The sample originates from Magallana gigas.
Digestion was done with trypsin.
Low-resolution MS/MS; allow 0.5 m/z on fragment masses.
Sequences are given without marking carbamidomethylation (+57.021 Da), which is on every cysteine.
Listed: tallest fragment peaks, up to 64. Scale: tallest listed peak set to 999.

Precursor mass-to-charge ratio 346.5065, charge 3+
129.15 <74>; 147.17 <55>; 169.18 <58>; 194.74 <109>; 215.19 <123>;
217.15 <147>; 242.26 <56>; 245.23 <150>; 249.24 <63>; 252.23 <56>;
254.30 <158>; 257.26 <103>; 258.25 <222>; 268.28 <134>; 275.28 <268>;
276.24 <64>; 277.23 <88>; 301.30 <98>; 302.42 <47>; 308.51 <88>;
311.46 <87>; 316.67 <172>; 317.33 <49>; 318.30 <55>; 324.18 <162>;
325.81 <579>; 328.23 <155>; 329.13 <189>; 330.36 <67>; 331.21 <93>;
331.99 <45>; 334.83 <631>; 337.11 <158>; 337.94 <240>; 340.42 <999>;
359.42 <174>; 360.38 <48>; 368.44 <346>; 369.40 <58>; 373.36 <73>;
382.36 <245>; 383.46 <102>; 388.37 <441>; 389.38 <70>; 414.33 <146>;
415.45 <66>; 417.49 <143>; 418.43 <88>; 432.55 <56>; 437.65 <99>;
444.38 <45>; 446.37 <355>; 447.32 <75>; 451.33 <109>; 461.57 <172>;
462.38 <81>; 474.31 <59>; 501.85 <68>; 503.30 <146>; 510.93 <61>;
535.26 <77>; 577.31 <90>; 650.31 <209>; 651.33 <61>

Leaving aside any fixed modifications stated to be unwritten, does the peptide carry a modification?
No reportable modification.

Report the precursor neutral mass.
The m/z less the proton mass (1.00728), all multiplied by 3, is 1036.498 Da.

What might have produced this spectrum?
YHFSDLQK, 0.99

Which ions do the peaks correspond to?
m/z 340.42: p-H2O 3+
m/z 325.81: b5 2+
m/z 388.37: y3
m/z 446.37: b7 2+
m/z 275.28: y2
m/z 382.36: b6 2+
m/z 258.25: y2-NH3
m/z 650.31: b5
m/z 503.30: y4
m/z 268.28: b4 2+
m/z 257.26: y2-H2O
m/z 301.30: b2
m/z 535.26: b4
m/z 389.38: y3 13C
m/z 651.33: b5 13C
m/z 252.23: y4 2+
m/z 147.17: y1

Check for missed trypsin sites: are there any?
No missed cleavages.

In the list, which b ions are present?
b2, b4, b5, b6 and b7.

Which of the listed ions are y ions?
y1, y2, y3 and y4.

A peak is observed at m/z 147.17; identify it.
At m/z 147.17 the ion is y1, which denotes the last residue (K), charge 1+.